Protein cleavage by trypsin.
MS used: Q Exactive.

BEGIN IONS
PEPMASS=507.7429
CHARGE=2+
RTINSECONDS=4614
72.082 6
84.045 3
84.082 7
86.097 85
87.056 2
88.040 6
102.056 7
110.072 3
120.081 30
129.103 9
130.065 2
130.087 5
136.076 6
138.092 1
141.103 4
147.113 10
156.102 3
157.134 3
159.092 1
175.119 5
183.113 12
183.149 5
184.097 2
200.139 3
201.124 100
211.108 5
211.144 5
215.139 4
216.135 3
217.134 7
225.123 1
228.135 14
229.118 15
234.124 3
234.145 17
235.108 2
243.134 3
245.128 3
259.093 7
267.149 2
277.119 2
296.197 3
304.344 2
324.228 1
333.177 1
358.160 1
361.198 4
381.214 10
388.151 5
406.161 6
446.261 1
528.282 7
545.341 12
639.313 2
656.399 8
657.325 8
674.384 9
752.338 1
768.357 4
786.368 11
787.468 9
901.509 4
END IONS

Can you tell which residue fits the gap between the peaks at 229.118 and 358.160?
The distance between the peaks is 129.042, which fits the residue mass of glutamate (E), 129.043.

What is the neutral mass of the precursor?
Neutral mass = 2 × (m/z − 1.00728) = 1013.471 Da.

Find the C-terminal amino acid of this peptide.
Lysine (K).

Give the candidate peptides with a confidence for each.
DLEEFFSK - 0.99

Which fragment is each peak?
{"84.045": "imm(E-H2O)", "84.082": "imm(K-NH3)", "86.097": "imm(L/I)", "88.040": "a1", "102.056": "imm(E)", "120.081": "imm(F)", "129.103": "y1-H2O", "130.087": "y1-NH3", "147.113": "y1", "201.124": "a2", "211.108": "b2-H2O", "215.139": "internal LE-CO", "216.135": "y2-H2O", "225.123": "internal LE-H2O", "229.118": "b2", "234.145": "y2", "235.108": "internal FS", "243.134": "internal LE", "259.093": "internal EE", "277.119": "internal EF", "358.160": "b3", "381.214": "y3", "388.151": "internal EEF-H2O", "406.161": "internal EEF", "528.282": "y4", "639.313": "y5-H2O", "657.325": "y5", "768.357": "y6-H2O", "786.368": "y6"}

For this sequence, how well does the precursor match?
The error is +0.7 ppm, given a calculated m/z of 507.7426.

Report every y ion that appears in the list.
y1, y2, y3, y4, y5 and y6.

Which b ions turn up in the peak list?
b2 and b3.

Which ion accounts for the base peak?
Peak at m/z 201.124, assigned a2: the first 2 residues (DL), charge 1+, minus CO.